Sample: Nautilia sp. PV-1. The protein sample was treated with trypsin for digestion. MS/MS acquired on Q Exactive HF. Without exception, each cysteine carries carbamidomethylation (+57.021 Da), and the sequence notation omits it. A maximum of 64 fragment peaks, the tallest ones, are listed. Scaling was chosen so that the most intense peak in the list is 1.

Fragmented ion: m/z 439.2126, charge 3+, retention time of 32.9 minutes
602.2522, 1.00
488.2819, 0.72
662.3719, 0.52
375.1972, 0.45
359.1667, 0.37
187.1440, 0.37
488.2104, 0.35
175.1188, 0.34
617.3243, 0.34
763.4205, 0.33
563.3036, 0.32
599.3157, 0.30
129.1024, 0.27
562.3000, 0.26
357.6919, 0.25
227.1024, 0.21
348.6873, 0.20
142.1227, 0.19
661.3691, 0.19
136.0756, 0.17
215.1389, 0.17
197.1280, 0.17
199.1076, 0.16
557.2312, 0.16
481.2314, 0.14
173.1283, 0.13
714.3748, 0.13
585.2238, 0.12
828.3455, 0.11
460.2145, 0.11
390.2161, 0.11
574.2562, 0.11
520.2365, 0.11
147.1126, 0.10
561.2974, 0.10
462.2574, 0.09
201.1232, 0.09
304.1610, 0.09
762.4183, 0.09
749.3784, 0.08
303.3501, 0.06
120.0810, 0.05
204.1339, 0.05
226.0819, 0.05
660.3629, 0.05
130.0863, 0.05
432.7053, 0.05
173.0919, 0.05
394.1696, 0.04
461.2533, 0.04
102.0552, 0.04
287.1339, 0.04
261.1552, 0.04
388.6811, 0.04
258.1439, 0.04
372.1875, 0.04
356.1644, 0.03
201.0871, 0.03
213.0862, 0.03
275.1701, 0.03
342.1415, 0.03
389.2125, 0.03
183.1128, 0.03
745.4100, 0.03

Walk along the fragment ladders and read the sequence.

The precursor m/z of 439.2126 at charge 3+ translates to a neutral mass of 1314.616 Da.

y ladder, starting at 19.018 for water plus a proton, read from the C-terminus:
y1 175.1188: +156.1010 = R
y2 304.1610: +129.0422 = E
y3 375.1972: +71.0362 = A
y4 488.2819: +113.0847 = L/I
y5 617.3243: +129.0424 = E
y6 714.3748: +97.0505 = P
Last y -> MH+ (whole peptide): 601.25 = a stretch that the mass alone does not identify

b series read N-terminus first; origin at a proton (1.007):
b 359.1667: +358.1594 = a stretch that the mass alone does not identify
b 488.2104: +129.0437 = E
b 602.2522: +114.0418 = N
b 828.3455: +226.0933 = a gap that fits E + P (order open)

From these steps alone: <358.1594>ENPELAER. L is written for L/I.

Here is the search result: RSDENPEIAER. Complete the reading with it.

- RSD: calculated 358.160, observed 358.1594
Calculated mass 1314.616 Da; observed 1314.616 Da.

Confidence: 99%
Peak labels:
E immonium 102.0552
internal AE-CO 173.0919
y(1) 175.1188
internal PE-CO 199.1076
internal AE 201.0871
internal PE 227.1024
y(2)-NH3 287.1339
y(2) 304.1610
b(3)-NH3 342.1415
y(6)-H2O++ 348.6873
y(6)++ 357.6919
b(3) 359.1667
y(3) 375.1972
a(4) 460.2145
b(4) 488.2104
y(4) 488.2819
a(5) 574.2562
b(5)-NH3 585.2238
y(5)-H2O 599.3157
b(5) 602.2522
y(5) 617.3243
y(6) 714.3748
b(7) 828.3455